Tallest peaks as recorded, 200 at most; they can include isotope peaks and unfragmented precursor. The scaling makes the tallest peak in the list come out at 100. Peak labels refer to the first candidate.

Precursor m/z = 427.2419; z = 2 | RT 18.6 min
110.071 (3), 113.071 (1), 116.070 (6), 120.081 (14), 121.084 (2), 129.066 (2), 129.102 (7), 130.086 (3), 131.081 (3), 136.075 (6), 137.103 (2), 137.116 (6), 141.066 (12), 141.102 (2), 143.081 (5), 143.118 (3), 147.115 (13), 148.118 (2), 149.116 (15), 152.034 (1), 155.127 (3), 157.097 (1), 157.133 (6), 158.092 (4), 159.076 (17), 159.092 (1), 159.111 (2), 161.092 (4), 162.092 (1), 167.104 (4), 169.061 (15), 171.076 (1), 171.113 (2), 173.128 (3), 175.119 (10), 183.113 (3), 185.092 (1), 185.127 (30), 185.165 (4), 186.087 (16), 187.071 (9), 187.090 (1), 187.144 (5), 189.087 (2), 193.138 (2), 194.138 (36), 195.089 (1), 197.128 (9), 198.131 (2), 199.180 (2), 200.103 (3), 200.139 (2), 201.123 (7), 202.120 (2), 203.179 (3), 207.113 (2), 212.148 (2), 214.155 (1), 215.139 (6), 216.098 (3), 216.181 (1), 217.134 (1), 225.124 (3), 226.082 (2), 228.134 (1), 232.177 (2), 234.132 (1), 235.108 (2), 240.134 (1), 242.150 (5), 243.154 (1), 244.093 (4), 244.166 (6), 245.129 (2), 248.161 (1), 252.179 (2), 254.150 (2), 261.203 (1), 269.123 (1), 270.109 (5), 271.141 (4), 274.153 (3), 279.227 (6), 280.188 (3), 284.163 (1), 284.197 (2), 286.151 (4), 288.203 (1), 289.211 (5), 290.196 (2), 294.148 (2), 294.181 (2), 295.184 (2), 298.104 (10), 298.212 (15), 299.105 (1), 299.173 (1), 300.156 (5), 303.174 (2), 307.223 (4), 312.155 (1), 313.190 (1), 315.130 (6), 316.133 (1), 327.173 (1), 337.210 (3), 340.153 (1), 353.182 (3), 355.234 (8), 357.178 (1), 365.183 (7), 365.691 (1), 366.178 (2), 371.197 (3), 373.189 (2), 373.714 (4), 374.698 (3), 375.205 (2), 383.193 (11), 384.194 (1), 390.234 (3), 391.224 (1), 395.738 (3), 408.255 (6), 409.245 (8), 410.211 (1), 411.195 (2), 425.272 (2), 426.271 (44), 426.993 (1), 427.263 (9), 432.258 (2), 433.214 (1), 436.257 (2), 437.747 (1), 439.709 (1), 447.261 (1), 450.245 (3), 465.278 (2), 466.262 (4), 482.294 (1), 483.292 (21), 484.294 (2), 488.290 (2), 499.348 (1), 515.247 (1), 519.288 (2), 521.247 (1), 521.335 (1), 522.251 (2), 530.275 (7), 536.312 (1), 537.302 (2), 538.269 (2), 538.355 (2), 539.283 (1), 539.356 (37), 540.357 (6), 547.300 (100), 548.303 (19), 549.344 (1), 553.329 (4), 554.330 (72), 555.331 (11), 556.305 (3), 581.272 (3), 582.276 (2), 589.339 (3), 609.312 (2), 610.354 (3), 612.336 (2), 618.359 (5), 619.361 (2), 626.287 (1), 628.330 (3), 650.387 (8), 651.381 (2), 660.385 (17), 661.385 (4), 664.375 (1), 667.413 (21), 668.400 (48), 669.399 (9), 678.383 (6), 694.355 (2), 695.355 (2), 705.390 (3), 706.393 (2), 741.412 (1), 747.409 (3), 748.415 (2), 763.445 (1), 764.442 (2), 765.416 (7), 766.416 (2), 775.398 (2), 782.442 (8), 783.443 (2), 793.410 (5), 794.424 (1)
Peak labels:
a2 159.08
b2-H2O 169.06
y1 185.13
b2 187.07
y4^2 242.15
internal-AQA 271.14
y2 284.20
internal-QAV 299.17
b3 300.16
internal-IAQ 313.19
b4-H2O 353.18
y3 355.23
b4 371.20
y4-NH3 466.26
y4 483.29
y4+i 484.29
y5-NH3 537.30
y5 554.33
y5+i 555.33
y6-NH3 650.39
y6 667.41
Peptide: DAIAQAVR[Label:13C(6)15N(4)]
Confidence: firm, 98%
Calculated monoisotopic mass: 852.4693 Da
Explained intensity: 22%
Cleavages seen: 6 of 7
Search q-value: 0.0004
Source protein: Transketolase (TKT, P29401)
Species: Homo sapiens
Neutral mass: 852.469 Da
Order not shown by the fragments: D1-A2

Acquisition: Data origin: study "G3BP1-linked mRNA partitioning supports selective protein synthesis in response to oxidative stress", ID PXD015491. The biological material was derived from Homo sapiens. The proteins underwent trypsin digestion. Acquisition: HCD on Orbitrap Fusion Lumos.